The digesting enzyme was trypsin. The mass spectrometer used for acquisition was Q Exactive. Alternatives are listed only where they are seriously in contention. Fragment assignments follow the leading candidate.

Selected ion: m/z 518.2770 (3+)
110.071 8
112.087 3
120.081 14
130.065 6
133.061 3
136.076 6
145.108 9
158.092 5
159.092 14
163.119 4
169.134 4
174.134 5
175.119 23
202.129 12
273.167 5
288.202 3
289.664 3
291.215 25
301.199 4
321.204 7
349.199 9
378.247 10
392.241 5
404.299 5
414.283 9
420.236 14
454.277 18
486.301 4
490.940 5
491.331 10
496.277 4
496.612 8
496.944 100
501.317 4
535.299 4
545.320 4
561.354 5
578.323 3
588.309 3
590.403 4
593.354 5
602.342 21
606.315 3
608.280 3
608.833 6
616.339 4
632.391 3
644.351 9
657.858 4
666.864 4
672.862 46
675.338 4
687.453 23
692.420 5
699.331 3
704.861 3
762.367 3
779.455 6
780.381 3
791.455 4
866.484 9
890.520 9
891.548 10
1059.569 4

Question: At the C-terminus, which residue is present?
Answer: Arginine, i.e. R.

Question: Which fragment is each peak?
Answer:
  175.12 y_1 +R
  202.13 b_1 +[iTRAQ4plex]-G
  273.17 b_2 +A
  420.24 b_3 +F
  606.32 b_4 +W
  780.38 b_6 +SS
  616.34 b_10(2+)
  158.09 y_1-NH3
  454.28 y_4-CH4SO
  588.31 b_4-H2O
  675.34 b_5-H2O
  762.37 b_6-H2O
  174.13 a_1
  392.24 a_3
  578.32 a_4
  496.94 parent-CH4SO(3+)
  112.09 immonium R-NH3
  120.08 immonium F
  159.09 immonium W
  145.11 intact tag

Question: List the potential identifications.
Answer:
  [iTRAQ4plex]-GAFWSSVRPVM[Oxidation]R: secure, 99%

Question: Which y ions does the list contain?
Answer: y1.